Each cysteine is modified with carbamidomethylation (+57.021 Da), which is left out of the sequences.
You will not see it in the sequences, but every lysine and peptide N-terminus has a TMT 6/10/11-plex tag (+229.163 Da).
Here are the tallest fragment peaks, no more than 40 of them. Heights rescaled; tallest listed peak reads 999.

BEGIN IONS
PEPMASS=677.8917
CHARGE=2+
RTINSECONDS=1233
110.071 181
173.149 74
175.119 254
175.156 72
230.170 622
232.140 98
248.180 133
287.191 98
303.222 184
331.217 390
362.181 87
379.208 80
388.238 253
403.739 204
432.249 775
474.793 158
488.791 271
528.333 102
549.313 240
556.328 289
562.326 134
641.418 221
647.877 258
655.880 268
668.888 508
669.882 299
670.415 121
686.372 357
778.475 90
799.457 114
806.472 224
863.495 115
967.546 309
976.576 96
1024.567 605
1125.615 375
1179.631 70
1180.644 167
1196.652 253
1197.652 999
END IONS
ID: TGPALHGLFGR (99%)
Calculated monoisotopic mass: 1353.7720 Da; Precursor mass error: -2.3 ppm; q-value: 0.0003; From protein: Cytochrome c (CTHT_0002850, G0RZG2); Neutral mass: 1353.769 Da; Order not shown by the fragments: P3-A4
Peak annotations: 175.119 y1+ +R; 232.140 y2+ +G; 379.208 y3+ +F; 549.313 y5+ +GL; 686.372 y6+ +H; 799.457 y7+ +L; 967.546 y9+ +PA; 1024.567 y10+ +G; 331.217 b1+ +T; 388.238 b2+ +G; 556.328 b4+ +PA; 806.472 b6+ +LH; 403.739 b6++; 863.495 b7+ +G; 432.249 b7++; 976.576 b8+ +L; 488.791 b8++; 562.326 b9++ +F; 362.181 y3-NH3+; 303.222 a1+; 528.333 a4+; 778.475 a6+; 668.888 precursor-H2O++; 110.071 immonium H; 230.170 intact tag

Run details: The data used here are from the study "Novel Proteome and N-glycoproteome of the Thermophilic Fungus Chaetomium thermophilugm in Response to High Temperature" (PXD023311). Sampled organism(s): Thermochaetoides thermophila. Digested with trypsin. Spectra from Q Exactive Plus, fragmentation method HCD.